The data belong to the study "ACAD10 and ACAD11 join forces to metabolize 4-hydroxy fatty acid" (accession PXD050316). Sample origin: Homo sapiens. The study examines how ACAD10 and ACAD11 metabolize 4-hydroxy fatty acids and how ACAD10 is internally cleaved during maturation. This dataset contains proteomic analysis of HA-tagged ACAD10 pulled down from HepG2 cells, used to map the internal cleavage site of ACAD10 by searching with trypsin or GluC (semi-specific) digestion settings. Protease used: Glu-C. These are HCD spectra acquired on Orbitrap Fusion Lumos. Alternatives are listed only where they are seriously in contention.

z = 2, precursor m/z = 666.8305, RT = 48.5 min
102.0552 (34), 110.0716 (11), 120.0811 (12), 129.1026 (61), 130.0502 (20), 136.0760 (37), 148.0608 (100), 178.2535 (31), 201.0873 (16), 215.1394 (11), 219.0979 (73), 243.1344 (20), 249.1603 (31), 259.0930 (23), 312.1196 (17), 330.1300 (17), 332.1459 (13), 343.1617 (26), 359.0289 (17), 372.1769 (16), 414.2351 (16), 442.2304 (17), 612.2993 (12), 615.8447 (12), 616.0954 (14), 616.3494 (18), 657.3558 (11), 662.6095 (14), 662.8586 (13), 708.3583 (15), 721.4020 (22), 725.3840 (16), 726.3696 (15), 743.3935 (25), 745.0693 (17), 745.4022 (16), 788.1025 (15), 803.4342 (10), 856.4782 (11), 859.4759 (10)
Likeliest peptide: LDNVSTLLEEAE (secure, 99%)
Modifications: none
Molecular formula: C56H93N13O24
Calculated monoisotopic mass: 1331.6456 Da
Backbone bonds with an ion: 6 of 11
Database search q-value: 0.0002
From protein: Myosin-10 (MYH10, P35580)
Protein positions: 1289-1300
Species: Homo sapiens
Precursor neutral mass: 1331.646 Da
Residues whose order the peaks leave open: L1-N3, S5-L7
Fragment annotation: 102.0552: immonium E; 130.0502: y1-H2O; 148.0608: y1; 201.0873: y2-H2O; 219.0979: y2; 330.1300: y3-H2O; 343.1617: b3; 372.1769: LEE internal; 414.2351: a4; 442.2304: b4; 612.2993: b6-H2O; 725.3840: b7-H2O; 726.3696: b7-NH3; 743.3935: b7; 856.4782: b8